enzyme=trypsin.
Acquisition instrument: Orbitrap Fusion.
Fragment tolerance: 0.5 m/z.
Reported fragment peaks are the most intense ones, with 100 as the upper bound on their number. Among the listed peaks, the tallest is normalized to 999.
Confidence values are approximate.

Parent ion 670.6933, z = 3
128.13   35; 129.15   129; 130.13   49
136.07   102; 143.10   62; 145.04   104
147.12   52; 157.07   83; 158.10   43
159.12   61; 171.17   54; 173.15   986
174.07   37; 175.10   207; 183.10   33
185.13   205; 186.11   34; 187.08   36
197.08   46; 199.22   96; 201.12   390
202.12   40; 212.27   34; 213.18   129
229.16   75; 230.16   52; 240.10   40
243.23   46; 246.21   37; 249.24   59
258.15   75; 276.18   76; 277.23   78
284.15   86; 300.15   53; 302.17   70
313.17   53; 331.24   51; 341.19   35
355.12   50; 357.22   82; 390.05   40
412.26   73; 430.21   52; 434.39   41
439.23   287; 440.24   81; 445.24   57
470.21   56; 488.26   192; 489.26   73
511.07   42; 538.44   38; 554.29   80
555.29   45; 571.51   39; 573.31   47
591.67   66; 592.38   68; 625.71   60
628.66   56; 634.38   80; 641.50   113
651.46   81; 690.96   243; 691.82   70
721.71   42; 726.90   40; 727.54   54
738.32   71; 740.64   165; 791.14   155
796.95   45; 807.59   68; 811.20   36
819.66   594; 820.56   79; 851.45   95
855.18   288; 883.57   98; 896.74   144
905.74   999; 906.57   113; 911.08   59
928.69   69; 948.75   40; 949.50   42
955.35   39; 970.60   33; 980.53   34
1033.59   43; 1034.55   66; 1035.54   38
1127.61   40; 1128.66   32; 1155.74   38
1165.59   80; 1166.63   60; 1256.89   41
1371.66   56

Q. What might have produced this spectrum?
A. TVTAGTVVVPFRIDDYTR 99%

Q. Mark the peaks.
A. 175.10 -> y1, 276.18 -> y2, 439.23 -> y3, 554.29 -> y4, 641.50 -> y10 2+, 690.96 -> y11 2+, 740.64 -> y12 2+, 791.14 -> y13 2+, 819.66 -> y14 2+, 855.18 -> y15 2+, 905.74 -> y16 2+, 201.12 -> b2, 302.17 -> b3, 430.21 -> b5, 157.07 -> y1-H2O, 258.15 -> y2-H2O, 1165.59 -> y9-NH3, 896.74 -> y16-H2O 2+, 183.10 -> b2-H2O, 284.15 -> b3-H2O, 412.26 -> b5-H2O, 173.15 -> a2, 136.07 -> immonium Y, 440.24 -> y3 M+1, 1166.63 -> y9-NH3 M+1

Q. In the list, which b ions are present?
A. b2, b3 and b5.

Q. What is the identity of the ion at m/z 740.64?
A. m/z 740.64 corresponds to y12 2+, i.e. the last 12 residues (VVVPFRIDDYTR), charge 2+.

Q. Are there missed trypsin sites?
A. Yes, 1: after R12.

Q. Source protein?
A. 3-isopropylmalate dehydratase small subunit (leuD, A0QUZ0), residues 143 to 160.